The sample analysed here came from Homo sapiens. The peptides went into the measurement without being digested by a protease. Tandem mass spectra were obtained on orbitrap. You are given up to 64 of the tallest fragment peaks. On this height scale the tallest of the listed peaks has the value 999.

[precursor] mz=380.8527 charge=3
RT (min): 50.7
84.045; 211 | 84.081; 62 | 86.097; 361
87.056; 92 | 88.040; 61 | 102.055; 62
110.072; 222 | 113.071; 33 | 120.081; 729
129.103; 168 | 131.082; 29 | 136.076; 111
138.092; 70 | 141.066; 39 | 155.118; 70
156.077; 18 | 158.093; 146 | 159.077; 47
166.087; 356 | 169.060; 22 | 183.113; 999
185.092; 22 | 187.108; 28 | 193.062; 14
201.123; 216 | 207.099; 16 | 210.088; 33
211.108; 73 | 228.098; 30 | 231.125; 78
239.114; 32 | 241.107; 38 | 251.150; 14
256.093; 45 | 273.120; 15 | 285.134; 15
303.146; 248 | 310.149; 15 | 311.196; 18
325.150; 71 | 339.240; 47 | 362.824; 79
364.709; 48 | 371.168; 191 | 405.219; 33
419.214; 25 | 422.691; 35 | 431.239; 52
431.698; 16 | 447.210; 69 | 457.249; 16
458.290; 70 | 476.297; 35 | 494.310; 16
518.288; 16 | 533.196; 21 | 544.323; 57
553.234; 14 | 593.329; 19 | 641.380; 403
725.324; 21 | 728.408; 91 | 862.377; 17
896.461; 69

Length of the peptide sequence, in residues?
11 residues in total.

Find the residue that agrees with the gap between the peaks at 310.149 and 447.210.
The gap is 137.061, which matches histidine (H), residue mass 137.059.

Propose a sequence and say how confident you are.
HTAHVGSGDLF
Reliability: 0.90

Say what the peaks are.
166.087 y(1)
239.114 b(2)
310.149 b(3)
447.210 b(4)
862.377 b(9)
431.698 b(9)^2
422.691 b(9)-H2O^2
419.214 a(4)
86.097 imm L/I
88.040 imm D
110.072 imm H
120.081 imm F

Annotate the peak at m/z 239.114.
The ion b(2) accounts for m/z 239.114: the first 2 residues (HT), charge 1+.

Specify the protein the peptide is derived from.
CDC42 small effector protein 2 (CDC42SE2, Q9NRR3), residues 37 to 47.

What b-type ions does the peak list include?
b2, b3, b4 and b9.